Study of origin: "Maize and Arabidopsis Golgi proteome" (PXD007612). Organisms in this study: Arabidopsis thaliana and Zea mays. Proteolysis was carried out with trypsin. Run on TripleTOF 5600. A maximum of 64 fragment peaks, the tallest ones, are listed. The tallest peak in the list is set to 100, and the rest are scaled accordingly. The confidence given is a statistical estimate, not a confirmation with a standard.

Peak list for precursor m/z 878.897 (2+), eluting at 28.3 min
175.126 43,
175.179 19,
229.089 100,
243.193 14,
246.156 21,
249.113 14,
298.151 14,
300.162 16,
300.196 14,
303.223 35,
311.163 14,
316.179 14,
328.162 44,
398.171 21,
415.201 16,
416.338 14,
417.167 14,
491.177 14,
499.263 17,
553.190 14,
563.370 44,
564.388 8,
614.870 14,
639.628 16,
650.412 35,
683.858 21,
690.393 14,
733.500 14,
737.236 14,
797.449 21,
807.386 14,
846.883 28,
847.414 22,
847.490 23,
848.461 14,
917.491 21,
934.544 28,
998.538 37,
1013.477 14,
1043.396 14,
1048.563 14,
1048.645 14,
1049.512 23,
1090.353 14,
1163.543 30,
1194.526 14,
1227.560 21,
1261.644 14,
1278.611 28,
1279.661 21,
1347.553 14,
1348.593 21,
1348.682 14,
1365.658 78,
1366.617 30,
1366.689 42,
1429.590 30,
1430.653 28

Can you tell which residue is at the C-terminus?
Arginine (R)

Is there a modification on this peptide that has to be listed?
Yes. To be listed: acetylation on the N-terminus and oxidation on M10.

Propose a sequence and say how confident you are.
[Acetyl]-GEVSDDNSNM[Oxidation]SFLKR, firm

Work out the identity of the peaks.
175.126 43 y1,
175.179 19 ?,
229.089 100 b2,
243.193 14 ?,
246.156 21 ?,
249.113 14 ?,
298.151 14 ?,
300.162 16 a3,
300.196 14 ?,
303.223 35 y2,
311.163 14 ?,
316.179 14 ?,
328.162 44 b3,
398.171 21 ?,
415.201 16 b4,
416.338 14 ?,
417.167 14 VSDD internal,
491.177 14 ?,
499.263 17 ?,
553.190 14 ?,
563.370 44 y4,
564.388 8 ?,
614.870 14 ?,
639.628 16 ?,
650.412 35 y5,
683.858 21 ?,
690.393 14 ?,
733.500 14 ?,
737.236 14 ?,
797.449 21 y6,
807.386 14 ?,
846.883 28 ?,
847.414 22 ?,
847.490 23 y7-CH4SO,
848.461 14 ?,
917.491 21 ?,
934.544 28 y8-CH4SO,
998.538 37 y8,
1013.477 14 ?,
1043.396 14 ?,
1048.563 14 ?,
1048.645 14 ?,
1049.512 23 ?,
1090.353 14 b10-NH3,
1163.543 30 ?,
1194.526 14 ?,
1227.560 21 y10,
1261.644 14 ?,
1278.611 28 ?,
1279.661 21 ?,
1347.553 14 ?,
1348.593 21 ?,
1348.682 14 ?,
1365.658 78 y12-CH4SO,
1366.617 30 ?,
1366.689 42 ?,
1429.590 30 y12,
1430.653 28 ?